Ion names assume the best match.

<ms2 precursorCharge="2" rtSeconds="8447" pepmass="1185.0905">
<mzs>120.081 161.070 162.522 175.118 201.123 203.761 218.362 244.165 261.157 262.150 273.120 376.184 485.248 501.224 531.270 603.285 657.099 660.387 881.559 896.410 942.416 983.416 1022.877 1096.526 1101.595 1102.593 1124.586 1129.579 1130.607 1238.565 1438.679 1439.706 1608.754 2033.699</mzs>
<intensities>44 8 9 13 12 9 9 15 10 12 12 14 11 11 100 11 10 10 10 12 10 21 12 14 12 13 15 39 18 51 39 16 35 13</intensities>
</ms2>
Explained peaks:
m/z 175.12: y1+ +R
m/z 531.27: y4+ +PQM
m/z 896.41: y7+ +SYD
m/z 983.42: y8+ +S
m/z 1096.53: y9+ +L
m/z 1238.57: y11+ +AA
m/z 1438.68: y13+ +TV
m/z 261.16: b2+ +FL
m/z 376.18: b3+ +D
m/z 201.12: int TV
m/z 273.12: int SNA
m/z 120.08: immonium F
Best candidate: FLDSNALGLTVAALSSYDPQMR, highly likely
PTMs: none
Formula: C104H165N27O34S
Calculated monoisotopic mass: 2368.1733 Da
Explained intensity: 53%
Backbone bonds with an ion: 9 of 21
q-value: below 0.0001
Protein match: Nucleolar pre-ribosomal-associated protein 1 (Urb1, Q571H0)
Species: Mus musculus
Order not shown by the fragments: F1-L2, S4-L9, T10-V11, S16-D18, P19-M21

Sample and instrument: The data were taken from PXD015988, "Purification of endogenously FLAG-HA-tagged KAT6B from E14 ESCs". The biological source of the sample is Mus musculus. Endogenous KAT6B was tagged at its N-terminus with FLAG-HA by CRISPR editing in mouse E14 embryonic stem cells, and KAT6B with its associated proteins was purified from nuclear extract by anti-FLAG affinity purification to identify interaction partners. Three replicate purifications were analysed. Sample conditions: strain: E14 embryonic stem cells; material: nuclear extract; genotype: endogenous N-terminal FLAG-HA-tagged Kat6b; treatment: FLAG affinity purification, bait KAT6B; extract: anti-FLAG pull-down eluate, in-gel trypsin digest. Enzyme: trypsin. The mass spectrometer used was Orbitrap Fusion Lumos, with HCD as the fragmentation method.